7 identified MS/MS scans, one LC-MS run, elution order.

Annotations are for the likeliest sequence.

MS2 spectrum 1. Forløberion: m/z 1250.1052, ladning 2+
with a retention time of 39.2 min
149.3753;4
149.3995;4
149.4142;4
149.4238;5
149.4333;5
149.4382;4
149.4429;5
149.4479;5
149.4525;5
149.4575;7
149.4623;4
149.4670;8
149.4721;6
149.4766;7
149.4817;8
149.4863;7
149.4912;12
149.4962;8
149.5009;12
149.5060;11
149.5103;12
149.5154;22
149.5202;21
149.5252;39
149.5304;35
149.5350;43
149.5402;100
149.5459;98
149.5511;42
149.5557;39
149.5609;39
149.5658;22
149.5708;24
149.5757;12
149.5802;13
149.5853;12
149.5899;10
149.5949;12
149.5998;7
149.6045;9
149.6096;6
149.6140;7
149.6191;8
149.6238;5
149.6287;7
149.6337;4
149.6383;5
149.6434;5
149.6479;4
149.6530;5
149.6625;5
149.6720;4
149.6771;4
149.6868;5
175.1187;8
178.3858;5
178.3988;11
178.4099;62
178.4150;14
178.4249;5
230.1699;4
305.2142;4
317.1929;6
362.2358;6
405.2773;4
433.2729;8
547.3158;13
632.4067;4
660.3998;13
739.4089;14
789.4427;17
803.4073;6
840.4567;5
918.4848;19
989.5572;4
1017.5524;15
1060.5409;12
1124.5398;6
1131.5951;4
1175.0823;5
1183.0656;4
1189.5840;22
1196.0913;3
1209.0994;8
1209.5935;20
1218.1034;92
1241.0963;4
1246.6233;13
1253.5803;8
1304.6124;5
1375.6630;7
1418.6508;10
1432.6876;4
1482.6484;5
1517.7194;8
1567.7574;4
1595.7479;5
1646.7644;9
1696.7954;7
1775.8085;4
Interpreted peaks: 1218.1034 precursor-CH4SO++, 1189.5840 y11-CH4SO+, 918.4848 b6+, 789.4427 b5+, 1017.5524 b7+, 739.4089 y7-CH4SO+, 1246.6233 b9+, 547.3158 b3+, 660.3998 b4+, 1060.5409 y10-CH4SO+, 1418.6508 y13-CH4SO+, 1646.7644 y15-CH4SO+, 1517.7194 y14-CH4SO+, 433.2729 b2+, 175.1187 y1+, 1253.5803 y11+, 1696.7954 b13+, 1375.6630 b10+, 317.1929 y3+, 362.2358 b1+, 1124.5398 y10+, 803.4073 y7+, 1482.6484 y13+, 1304.6124 y12-CH4SO+, 840.4567 y8-CH4SO+, 1595.7479 b12+, 1775.8085 y16-CH4SO+, 989.5572 a7+, 1131.5951 b8+, 305.2142 intact tag, 1241.0963 precursor-H2O++, 1432.6876 b11+, 1567.7574 a12+, 632.4067 a4+, 405.2773 a2+
Best hit: (+304.21)-GANLEEVNDEGYTPLM(+15.99)EAAR
ID confidence: 0.90
Alternatives: none close
Monoisotopic mass: 2498.1920 Da
Precursor error: +1.5 ppm
Backbone bonds with an ion: 15 of 19
From protein: Ankyrin repeat and KH domain-containing protein 1 (ANKHD1, Q8IWZ3)

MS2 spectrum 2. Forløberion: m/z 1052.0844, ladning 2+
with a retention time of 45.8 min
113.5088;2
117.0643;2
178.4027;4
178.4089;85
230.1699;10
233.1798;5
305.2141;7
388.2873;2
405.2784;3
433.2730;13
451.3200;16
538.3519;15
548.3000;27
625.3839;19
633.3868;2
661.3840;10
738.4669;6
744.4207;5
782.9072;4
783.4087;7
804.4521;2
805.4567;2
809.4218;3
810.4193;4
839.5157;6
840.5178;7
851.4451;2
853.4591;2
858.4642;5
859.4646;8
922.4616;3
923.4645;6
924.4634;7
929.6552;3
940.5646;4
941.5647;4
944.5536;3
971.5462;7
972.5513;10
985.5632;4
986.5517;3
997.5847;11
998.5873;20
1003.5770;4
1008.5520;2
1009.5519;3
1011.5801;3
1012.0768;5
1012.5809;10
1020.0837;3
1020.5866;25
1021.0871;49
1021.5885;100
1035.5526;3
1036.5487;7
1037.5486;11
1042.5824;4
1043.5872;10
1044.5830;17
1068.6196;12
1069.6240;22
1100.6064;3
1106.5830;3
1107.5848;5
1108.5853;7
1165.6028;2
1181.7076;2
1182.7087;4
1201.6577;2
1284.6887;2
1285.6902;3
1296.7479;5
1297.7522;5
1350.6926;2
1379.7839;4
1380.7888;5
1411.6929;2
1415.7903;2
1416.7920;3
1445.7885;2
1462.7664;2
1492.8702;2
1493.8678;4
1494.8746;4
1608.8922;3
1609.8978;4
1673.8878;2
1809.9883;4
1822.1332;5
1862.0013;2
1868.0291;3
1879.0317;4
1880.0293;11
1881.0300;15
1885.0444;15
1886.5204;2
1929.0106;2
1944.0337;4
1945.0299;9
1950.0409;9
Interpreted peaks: 548.3000 b2+, 625.3839 y3+, 451.3200 y1+, 538.3519 y2+, 433.2730 b1+, 1068.6196 y8+, 997.5847 y7+, 661.3840 b3+, 305.2141 intact tag, 971.5462 b6-CH4SO+, 738.4669 y4+, 839.5157 y5+, 858.4642 b5-CH4SO+, 744.4207 b4-CH4SO+, 941.5647 y6+ iso1, 1042.5824 b7-CH4SO+, 940.5646 y6+, 405.2784 a1+, 1035.5526 b6+, 1020.0837 precursor-CH4SO++, 922.4616 b5+, 1106.5830 b7+, 1181.7076 y9+, 633.3868 a3+
Best hit: (+304.21)-QDLM(+15.99)NIAGTTLSSK(+304.21)
ID confidence: 0.99
Alternatives: none close
Monoisotopic mass: 2102.1539 Da
Precursor error: +0.2 ppm
Backbone bonds with an ion: 12 of 13
From protein: T-complex protein 1 subunit beta (CCT2, P78371)

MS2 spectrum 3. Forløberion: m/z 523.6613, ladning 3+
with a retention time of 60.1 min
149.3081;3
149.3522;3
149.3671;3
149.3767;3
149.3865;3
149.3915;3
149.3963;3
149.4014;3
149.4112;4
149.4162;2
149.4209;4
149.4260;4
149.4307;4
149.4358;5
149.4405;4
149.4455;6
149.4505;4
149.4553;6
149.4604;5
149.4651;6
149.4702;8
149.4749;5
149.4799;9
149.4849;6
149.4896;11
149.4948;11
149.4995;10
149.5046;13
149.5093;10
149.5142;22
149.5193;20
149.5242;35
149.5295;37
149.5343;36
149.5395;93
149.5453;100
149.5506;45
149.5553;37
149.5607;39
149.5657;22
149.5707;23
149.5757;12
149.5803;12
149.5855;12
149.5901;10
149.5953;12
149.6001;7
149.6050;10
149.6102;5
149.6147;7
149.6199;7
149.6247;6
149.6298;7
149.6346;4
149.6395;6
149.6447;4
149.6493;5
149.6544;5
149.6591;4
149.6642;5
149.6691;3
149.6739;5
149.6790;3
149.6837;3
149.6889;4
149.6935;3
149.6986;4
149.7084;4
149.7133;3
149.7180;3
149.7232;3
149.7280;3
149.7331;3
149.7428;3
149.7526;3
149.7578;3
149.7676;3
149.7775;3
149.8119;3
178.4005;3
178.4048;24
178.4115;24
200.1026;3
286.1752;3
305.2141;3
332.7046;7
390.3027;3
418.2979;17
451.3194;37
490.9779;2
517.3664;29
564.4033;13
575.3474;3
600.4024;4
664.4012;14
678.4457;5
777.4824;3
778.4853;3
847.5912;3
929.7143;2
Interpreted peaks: 451.3194 y1+, 517.3664 b2+, 418.2979 b1+, 664.4012 b3+, 564.4033 y2+, 678.4457 y3+, 600.4024 b3-CH4SO+, 305.2141 intact tag, 390.3027 a1+, 777.4824 b4+
Best hit: (+304.21)-LVM(+15.99)LNNLK(+304.21)
ID confidence: 0.90
Alternatives: none close
Monoisotopic mass: 1567.9617 Da
Precursor error: +0.2 ppm
Backbone bonds with an ion: 7 of 7
From protein: Volume-regulated anion channel subunit LRRC8C (LRRC8C, Q8TDW0)

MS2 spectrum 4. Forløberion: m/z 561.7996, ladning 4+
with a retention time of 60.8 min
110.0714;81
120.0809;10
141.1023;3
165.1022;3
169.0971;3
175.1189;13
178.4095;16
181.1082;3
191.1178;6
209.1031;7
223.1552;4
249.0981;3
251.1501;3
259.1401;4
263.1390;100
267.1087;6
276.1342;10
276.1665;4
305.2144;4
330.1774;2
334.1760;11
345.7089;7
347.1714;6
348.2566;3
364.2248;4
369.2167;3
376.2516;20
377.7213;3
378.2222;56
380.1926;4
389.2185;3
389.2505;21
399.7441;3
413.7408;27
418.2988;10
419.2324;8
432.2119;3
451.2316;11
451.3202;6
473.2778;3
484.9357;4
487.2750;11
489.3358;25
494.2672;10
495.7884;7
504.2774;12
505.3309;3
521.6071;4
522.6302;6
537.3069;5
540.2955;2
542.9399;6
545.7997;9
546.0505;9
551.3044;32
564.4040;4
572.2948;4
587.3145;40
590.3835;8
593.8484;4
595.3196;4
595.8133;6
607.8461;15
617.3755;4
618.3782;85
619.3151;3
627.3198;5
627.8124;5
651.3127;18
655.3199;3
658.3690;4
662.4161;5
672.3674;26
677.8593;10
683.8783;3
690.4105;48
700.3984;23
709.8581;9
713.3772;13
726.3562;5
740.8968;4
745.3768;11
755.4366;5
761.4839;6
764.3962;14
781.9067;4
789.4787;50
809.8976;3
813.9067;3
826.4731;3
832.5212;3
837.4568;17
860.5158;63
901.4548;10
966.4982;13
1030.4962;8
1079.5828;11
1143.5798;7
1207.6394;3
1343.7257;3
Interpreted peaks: 618.3782 b3+, 110.0714 imm. H, 378.2222 b4++, 587.3145 y5-CH4SO+, 551.3044 b7++, 413.7408 b5++, 672.3674 b9++, 489.3358 b2+, 700.3984 y6-CH4SO+, 389.2505 y3+, 376.2516 b1+, 651.3127 y5+, 837.4568 y7-CH4SO+, 607.8461 b8++, 764.3962 y6+, 966.4982 y8-CH4SO+, 175.1189 y1+, 713.3772 y12-CH4SO++, 504.2774 y4+, 487.2750 b6++, 1079.5828 y9-CH4SO+, 451.2316 y7++, 745.3768 y12++, 276.1342 int FQ, 901.4548 y7+, 120.0809 imm. F, 677.8593 y11-CH4SO++, 494.2672 b10+++, 709.8581 y11++, 545.7997 precursor-CH4SO++++, 546.0505 precursor-CH4SO++++ iso1, 419.2324 y7-CH4SO++, 1030.4962 y8+, 590.3835 a3+, 209.1031 int HA, 1143.5798 y9+, 267.1087 int EH, 542.9399 y13+++, 347.1714 int AFQ, 627.8124 y10-NH3++, 755.4366 b4+, 627.3198 y10-H2O++, 572.2948 y9++, 781.9067 y13-CH4SO++, 380.1926 int LEH, 740.8968 b10++, 223.1552 int HI-CO, 259.1401 y2-NH3+, 305.2144 intact tag, 276.1665 y2+, 813.9067 y13++, 251.1501 int HI, 249.0981 int EH-H2O, 826.4731 b5+, 1207.6394 y10-CH4SO+, 389.2185 int FQL, 1343.7257 b9+, 348.2566 a1+, 619.3151 b13+++, 181.1082 int HA-CO, 369.2167 b4-H2O++, 540.2955 y9-CH4SO++
Best hit: (+304.21)-ALEHAFQLEHIM(+15.99)DLTR
ID confidence: 0.99
Alternatives: none close
Monoisotopic mass: 2243.1693 Da
Precursor error: -0.0 ppm
Backbone bonds with an ion: 15 of 15
From protein: Cytoplasmic dynein 1 heavy chain 1 (DYNC1H1, Q14204)

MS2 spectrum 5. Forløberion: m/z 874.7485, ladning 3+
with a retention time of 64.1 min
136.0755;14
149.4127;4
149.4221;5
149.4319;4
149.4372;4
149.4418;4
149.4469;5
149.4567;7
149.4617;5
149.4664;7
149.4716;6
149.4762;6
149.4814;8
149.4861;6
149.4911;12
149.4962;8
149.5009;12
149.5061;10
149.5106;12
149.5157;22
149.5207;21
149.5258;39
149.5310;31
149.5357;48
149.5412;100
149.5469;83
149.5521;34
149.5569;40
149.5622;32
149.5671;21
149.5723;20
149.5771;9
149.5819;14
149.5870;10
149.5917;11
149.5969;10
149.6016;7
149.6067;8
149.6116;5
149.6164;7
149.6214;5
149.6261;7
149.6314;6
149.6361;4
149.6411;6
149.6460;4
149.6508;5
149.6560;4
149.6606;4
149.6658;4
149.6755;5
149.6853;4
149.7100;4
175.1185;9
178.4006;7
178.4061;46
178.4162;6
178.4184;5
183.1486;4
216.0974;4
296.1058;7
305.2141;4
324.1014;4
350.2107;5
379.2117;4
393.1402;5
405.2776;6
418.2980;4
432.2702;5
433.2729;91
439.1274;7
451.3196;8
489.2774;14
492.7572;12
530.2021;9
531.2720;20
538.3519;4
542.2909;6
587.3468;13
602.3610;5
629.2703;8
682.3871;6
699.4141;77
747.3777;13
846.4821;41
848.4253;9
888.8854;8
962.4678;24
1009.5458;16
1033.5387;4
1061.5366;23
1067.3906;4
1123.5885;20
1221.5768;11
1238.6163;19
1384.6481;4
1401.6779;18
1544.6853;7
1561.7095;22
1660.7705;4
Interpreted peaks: 433.2729 b1+, 699.4141 y6+, 846.4821 y7+, 962.4678 b6+, 1061.5366 b7+, 1561.7095 y12+, 1123.5885 y9+, 1238.6163 y10+, 1401.6779 y11+, 1009.5458 y8+, 136.0755 imm. Y, 489.2774 y4+, 587.3468 b3+, 747.3777 b4+, 1221.5768 b8+, 848.4253 b5+, 175.1185 y1+, 530.2021 int PGC(+57.02)TN, 629.2703 int PGC(+57.02)TNV, 1544.6853 y12-NH3+, 439.1274 int C(+57.02)YD, 405.2776 a1+, 682.3871 y6-NH3+, 350.2107 y6++, 602.3610 y5+, 393.1402 int YDN, 1033.5387 a7+, 305.2141 intact tag, 1660.7705 y13+
Best hit: (+304.21)-QPGC(+57.02)TNVC(+57.02)YDNYFPISNIR
ID confidence: 0.99
Alternatives: none close
Monoisotopic mass: 2621.2327 Da
Precursor error: -3.5 ppm
Backbone bonds with an ion: 15 of 18
From protein: Gap junction beta-3 protein (GJB3, O75712)

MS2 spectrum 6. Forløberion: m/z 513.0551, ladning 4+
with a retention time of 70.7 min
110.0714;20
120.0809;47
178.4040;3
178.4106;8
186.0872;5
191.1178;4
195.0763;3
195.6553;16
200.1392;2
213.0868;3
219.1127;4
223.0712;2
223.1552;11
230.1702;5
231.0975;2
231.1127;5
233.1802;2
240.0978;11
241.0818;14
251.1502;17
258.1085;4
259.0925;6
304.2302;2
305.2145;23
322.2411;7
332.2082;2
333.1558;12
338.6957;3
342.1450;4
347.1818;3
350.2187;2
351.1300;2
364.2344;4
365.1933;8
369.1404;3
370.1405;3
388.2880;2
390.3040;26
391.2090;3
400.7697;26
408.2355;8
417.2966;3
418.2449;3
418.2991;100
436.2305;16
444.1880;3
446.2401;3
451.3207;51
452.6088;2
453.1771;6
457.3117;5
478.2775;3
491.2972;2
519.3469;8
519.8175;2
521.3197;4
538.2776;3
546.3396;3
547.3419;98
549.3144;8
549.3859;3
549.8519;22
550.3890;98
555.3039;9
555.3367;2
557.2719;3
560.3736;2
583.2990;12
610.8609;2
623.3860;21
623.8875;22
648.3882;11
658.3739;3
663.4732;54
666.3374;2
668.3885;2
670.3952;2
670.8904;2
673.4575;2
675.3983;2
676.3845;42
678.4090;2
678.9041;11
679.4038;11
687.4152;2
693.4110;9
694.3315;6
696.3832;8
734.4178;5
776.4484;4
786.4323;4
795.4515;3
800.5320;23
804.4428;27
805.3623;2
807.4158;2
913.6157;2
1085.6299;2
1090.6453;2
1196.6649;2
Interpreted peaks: 418.2991 b1+, 547.3419 b2+, 550.3890 y2+, 663.4732 y3+, 451.3207 y1+, 120.0809 imm. F, 676.3845 b3+, 804.4428 b4+, 390.3040 a1+, 400.7697 y4++, 800.5320 y4+, 305.2145 intact tag, 549.8519 y7++, 623.8875 y8++ iso1, 623.3860 y8++, 110.0714 imm. H, 251.1502 int LH, 436.2305 int ANLH, 241.0818 int EE-H2O, 333.1558 int FAN, 240.0978 int EQ-H2O, 223.1552 int LH-CO, 648.3882 a3+, 679.4038 y9-NH3++ iso1, 678.9041 y9-NH3++, 519.3469 a2+, 365.1933 int NLH, 259.0925 int EE, 457.3117 y5++, 186.0872 int AN, 776.4484 a4+, 258.1085 int EQ, 786.4323 b4-H2O+, 191.1178 int FA-CO, 219.1127 int FA, 364.2344 int LHI, 446.2401 int FANL, 478.2775 int NLHI, 658.3739 b3-H2O+, 687.4152 y9++, 350.2187 int HIV, 913.6157 y5+, 231.0975 int EE-CO
Best hit: (+304.21)-IEEQFANLHIVK(+304.21)
ID confidence: 0.99
Alternatives: none close
Monoisotopic mass: 2048.1916 Da
Precursor error: -0.1 ppm
Backbone bonds with an ion: 10 of 11
From protein: WD repeat-containing protein 89 (WDR89, Q96FK6)

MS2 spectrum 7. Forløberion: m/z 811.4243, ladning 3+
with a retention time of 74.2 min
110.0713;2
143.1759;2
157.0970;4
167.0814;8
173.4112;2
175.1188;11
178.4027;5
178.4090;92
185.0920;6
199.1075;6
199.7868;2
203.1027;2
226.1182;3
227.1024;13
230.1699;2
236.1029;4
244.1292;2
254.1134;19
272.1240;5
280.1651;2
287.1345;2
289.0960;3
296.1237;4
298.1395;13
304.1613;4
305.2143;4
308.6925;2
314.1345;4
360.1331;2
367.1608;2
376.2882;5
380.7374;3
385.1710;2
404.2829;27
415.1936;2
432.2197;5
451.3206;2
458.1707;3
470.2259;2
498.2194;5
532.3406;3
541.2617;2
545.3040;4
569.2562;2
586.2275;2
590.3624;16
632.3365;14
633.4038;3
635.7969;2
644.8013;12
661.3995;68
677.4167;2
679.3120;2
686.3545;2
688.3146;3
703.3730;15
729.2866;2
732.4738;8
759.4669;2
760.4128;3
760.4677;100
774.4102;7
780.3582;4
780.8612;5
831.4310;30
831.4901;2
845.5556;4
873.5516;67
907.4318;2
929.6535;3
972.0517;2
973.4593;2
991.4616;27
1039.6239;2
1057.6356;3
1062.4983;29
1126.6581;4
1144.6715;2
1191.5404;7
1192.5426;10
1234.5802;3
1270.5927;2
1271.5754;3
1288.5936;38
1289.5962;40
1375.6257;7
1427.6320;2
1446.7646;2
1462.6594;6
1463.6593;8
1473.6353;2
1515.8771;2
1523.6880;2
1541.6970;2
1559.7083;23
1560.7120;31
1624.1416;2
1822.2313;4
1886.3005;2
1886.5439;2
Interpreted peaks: 760.4677 b4+, 661.3995 b3+, 873.5516 b5+, 1289.5962 y12+ iso1, 1288.5936 y12+, 1560.7120 y15+ iso1, 831.4310 y8+, 1062.4983 y10+, 991.4616 y9+, 404.2829 b1+, 1559.7083 y15+, 254.1134 int PSS-H2O, 590.3624 b2+, 703.3730 y6+, 632.3365 y5+, 298.1395 int PEA, 227.1024 int PE, 644.8013 y12++, 175.1188 y1+, 1192.5426 y11+ iso1, 167.0814 int PS-H2O, 1463.6593 y14+ iso1, 732.4738 a4+, 774.4102 y7+, 1191.5404 y11+, 1375.6257 y13+, 185.0920 int PS, 1462.6594 y14+, 199.1075 int PE-CO, 432.2197 y3+, 498.2194 int PSSPE, 376.2882 a1+, 272.1240 int PSS, 780.8612 y15++ iso1, 314.1345 int SPE, 845.5556 a5+, 304.1613 y2+, 1126.6581 b8-H2O+, 157.0970 int PS-CO, 545.3040 y4+, 780.3582 y15++, 296.1237 int SPE-H2O, 305.2143 intact tag, 1057.6356 b7+, 289.0960 int AC(+57.02)G, 458.1707 int PEAC(+57.02), 688.3146 y13++, 1271.5754 y12-NH3+, 633.4038 a3+, 569.2562 int PSSPEA, 1144.6715 b8+, 360.1331 int AC(+57.02)GA, 1039.6239 b7-H2O+, 415.1936 y3-NH3+, 1541.6970 y15-H2O+, 679.3120 y13-H2O++, 973.4593 y9-H2O+, 635.7969 y12-H2O++, 385.1710 int SPEA, 586.2275 int PEAC(+57.02)GA, 287.1345 y2-NH3+, 1270.5927 y12-H2O+
Best hit: (+304.21)-VWAVLPSSPEAC(+57.02)GAASLQER
ID confidence: 0.99
Alternatives: none close
Monoisotopic mass: 2431.2490 Da
Precursor error: +0.8 ppm
Backbone bonds with an ion: 19 of 19
From protein: Iron-sulfur cluster assembly factor IBA57, mitochondrial (IBA57, Q5T440)

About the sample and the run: The sample under study is from Homo sapiens. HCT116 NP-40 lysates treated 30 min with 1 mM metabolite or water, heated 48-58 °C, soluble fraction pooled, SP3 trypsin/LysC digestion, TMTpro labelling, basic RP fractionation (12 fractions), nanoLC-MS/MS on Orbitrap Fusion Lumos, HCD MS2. Conditions of this sample: strain: HCT116; material: cell lysate; extract: soluble fraction after 48-58 °C heat gradient; multiplexed treatments: water control, O-acetyl-ADP-ribose, ADP-ribose, nicotinamide, NAD, AMP (1 mM each). The protease used was trypsin. Fragmentation by HCD; spectra measured on Orbitrap Fusion Lumos.